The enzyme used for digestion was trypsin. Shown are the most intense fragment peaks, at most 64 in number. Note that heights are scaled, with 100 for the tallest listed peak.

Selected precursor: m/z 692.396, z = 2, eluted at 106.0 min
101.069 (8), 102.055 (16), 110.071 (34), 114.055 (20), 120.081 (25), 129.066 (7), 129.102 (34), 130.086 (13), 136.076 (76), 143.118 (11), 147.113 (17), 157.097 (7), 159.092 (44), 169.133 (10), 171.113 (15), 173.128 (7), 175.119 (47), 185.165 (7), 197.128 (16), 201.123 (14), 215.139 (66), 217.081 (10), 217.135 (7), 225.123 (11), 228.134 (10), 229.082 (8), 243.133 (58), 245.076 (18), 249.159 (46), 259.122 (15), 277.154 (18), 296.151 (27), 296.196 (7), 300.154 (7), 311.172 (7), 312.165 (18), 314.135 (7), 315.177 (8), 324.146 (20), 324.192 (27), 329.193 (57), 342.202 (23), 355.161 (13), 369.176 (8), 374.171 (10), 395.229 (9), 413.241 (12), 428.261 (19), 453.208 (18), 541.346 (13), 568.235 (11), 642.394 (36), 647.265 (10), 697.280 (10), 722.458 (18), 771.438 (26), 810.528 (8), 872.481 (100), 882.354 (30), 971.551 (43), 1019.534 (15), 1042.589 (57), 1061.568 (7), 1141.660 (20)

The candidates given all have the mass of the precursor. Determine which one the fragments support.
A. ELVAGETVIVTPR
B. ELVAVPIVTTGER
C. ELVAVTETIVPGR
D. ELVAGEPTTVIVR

The answer is ELVAVTETIVPGR, option C. Matched b and y ions: 7 for A, 9 for B, 13 for C and 7 for D.

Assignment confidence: 99%
Matched peaks:
175.119: y1
329.193: y3
428.261: y4
541.346: y5
642.394: y6
771.438: y7
872.481: y8
971.551: y9
1042.589: y10
1141.660: y11
243.133: b2
342.202: b3
413.241: b4
312.165: y3-NH3
225.123: b2-H2O
324.192: b3-H2O
395.229: b4-H2O
102.055: a1
215.139: a2
143.118: int VA-CO
169.133: int VP-CO
171.113: int VA
173.128: int VT-CO
197.128: int VP
201.123: int VT
Another precursor seems to contribute: KPVNLGLWDTAGQEDYDR/3 at m/z 693.00, with y3 453.208, y4 568.235, y5 697.280, b7 722.458, y7 882.354